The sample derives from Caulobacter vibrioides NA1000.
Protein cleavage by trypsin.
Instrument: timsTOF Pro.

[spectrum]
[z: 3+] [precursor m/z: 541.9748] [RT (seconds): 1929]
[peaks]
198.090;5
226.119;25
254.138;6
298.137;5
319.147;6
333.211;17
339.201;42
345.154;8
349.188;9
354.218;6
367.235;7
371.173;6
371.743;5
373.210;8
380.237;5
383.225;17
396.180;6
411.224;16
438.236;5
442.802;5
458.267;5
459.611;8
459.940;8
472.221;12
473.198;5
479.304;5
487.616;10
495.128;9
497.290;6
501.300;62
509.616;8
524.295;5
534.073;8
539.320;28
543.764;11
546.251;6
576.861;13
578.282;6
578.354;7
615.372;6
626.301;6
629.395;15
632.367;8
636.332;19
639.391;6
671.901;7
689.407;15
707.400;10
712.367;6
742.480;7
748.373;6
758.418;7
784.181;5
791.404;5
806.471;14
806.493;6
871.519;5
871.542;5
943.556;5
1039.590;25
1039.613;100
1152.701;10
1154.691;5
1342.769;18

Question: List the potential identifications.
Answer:
- VM(+15.99)PQIPAELKPAVSK 0.99

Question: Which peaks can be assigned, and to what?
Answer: 1039.613 -> y10, 501.300 -> y5, 339.201 -> PQI internal, 539.320 -> PAELK internal, 636.332 -> PQIPAE internal, 333.211 -> y3, 411.224 -> IPAE internal, 629.395 -> y6, 689.407 -> y13++, 472.221 -> b4, 1152.701 -> y11, 632.367 -> y12-NH3++, 459.940 -> y13+++, 742.480 -> y7, 371.743 -> y7++, 871.519 -> y8, 298.137 -> PAE internal